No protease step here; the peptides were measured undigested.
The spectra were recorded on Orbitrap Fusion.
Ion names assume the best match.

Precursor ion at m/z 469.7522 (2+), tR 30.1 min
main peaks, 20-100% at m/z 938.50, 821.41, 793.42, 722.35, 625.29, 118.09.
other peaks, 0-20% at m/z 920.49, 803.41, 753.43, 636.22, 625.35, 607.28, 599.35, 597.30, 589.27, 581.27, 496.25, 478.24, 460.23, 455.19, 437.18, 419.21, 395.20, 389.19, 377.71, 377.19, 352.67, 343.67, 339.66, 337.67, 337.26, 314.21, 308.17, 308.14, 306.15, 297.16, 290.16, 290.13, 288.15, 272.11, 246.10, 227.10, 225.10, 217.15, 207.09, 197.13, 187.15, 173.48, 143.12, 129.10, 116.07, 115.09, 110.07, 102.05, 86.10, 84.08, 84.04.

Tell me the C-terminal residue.
Valine, i.e. V.

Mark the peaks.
[(118.09, "y1 +V"), (217.15, "y2 +V"), (314.21, "y3 +P"), (308.17, "b3 +AVH"), (395.20, "b4 +S"), (496.25, "b5 +T"), (625.29, "b6 +E"), (722.35, "b7 +P"), (821.41, "b8 +V"), (290.16, "b3-H2O"), (377.19, "b4-H2O"), (478.24, "b5-H2O"), (607.28, "b6-H2O"), (352.67, "b7-H2O²⁺"), (803.41, "b8-H2O"), (143.12, "a2"), (597.30, "a6"), (793.42, "a8"), (938.50, "precursor"), (197.13, "int PV"), (207.09, "int HS-H2O"), (225.10, "int HS"), (227.10, "int EP"), (455.19, "int HSTE"), (84.04, "Imm-E-H2O"), (102.05, "Imm-E"), (110.07, "Imm-H")]

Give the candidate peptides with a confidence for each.
1. AVHSTEPVV (confidence 99%)